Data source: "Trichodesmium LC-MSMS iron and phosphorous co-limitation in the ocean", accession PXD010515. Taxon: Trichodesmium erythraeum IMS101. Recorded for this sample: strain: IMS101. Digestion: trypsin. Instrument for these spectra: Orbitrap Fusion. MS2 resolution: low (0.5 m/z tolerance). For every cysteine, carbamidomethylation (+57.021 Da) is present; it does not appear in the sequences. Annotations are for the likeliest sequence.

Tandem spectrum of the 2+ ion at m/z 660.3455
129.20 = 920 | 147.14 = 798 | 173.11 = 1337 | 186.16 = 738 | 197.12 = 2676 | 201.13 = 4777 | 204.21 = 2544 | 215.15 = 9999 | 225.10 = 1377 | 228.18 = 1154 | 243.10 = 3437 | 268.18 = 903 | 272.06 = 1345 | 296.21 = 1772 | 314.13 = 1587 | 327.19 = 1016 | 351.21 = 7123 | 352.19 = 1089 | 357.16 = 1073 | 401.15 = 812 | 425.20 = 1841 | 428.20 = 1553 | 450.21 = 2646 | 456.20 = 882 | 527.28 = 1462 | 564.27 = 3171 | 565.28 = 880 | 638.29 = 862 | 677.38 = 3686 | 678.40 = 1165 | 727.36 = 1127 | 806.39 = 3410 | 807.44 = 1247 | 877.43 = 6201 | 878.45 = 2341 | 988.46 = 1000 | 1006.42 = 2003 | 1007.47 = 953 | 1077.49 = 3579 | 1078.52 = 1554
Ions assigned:
y1+ +K	147.14
y2+ +G	204.21
y3+ +F	351.21
y4+ +V	450.21
y5+ +N	564.27
y6+ +L	677.38
y7+ +E	806.39
y8+ +A	877.43
y9+ +E	1006.42
y10+ +A	1077.49
b2+ +EL	243.10
b3+ +A	314.13
y2-H2O+	186.16
y9-H2O+	988.46
b2-H2O+	225.10
b3-H2O+	296.21
b4-H2O+	425.20
a2+	215.15
y3+ iso1	352.19
y5+ iso1	565.28
y6+ iso1	678.40
y7+ iso1	807.44
y8+ iso1	878.45
y9+ iso1	1007.47
y10+ iso1	1078.52
Proposed peptides:
1) ELAEAELNVFGK [99%]
Elemental formula: C59H94N14O20; Calculated monoisotopic mass: 1318.6769 Da; Matched intensity: 75%; Cleavages seen: 10 of 11; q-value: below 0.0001; Source protein: Twin-arginine translocation pathway signal (Tery_3845, Q10XY7); Taxon: Trichodesmium erythraeum; Measured neutral mass: 1318.676 Da; Order taken from the database: E1-L2